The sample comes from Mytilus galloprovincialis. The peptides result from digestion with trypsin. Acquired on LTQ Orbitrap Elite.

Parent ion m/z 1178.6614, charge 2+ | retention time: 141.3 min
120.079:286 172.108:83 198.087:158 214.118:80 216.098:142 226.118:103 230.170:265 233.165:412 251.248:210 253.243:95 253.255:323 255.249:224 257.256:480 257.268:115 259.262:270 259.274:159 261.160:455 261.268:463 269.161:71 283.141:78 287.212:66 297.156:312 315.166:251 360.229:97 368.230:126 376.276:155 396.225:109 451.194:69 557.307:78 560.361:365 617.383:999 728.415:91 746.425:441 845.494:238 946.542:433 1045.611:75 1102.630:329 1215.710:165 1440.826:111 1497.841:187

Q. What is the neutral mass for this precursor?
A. 2355.308 Da [(m/z − 1.00728) × 2].

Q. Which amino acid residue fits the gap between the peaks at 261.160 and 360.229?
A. The match is valine (V): gap 99.069, residue mass 99.068.

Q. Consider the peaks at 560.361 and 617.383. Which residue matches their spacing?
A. The step is 57.022; glycine (G) has residue mass 57.021 and matches it.

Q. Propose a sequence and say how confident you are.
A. FLVNTVNAGPGALGVTVEGPSK(+229.16) - confident, 99%

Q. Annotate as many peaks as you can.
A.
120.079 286 imm(F)
172.108 83 ?
198.087 158 NT-H2O internal
214.118 80 VN internal
216.098 142 NT internal
226.118 103 AGP internal
230.170 265 tag ion
233.165 412 a2+
251.248 210 ?
253.243 95 ?
253.255 323 ?
255.249 224 ?
257.256 480 ?
257.268 115 ?
259.262 270 ?
259.274 159 ?
261.160 455 b2+
261.268 463 ?
269.161 71 ?
283.141 78 AGPG internal
287.212 66 ?
297.156 312 VNT-H2O internal
315.166 251 VNT internal
360.229 97 b3+
368.230 126 ?
376.276 155 y1+
396.225 109 PGALG internal
451.194 69 ?
557.307 78 b5-H2O+
560.361 365 y3+
617.383 999 y4+
728.415 91 y5-H2O+
746.425 441 y5+
845.494 238 y6+
946.542 433 y7+
1045.611 75 y8+
1102.630 329 y9+
1215.710 165 y10+
1440.826 111 y13+
1497.841 187 y14+

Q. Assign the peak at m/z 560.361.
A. m/z 560.361 = y3+; the last 3 residues (PSK), charge 1+.

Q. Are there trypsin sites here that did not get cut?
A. Missed cleavages: none.

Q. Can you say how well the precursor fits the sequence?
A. We calculate m/z 1178.6573, so the error is +3.5 ppm.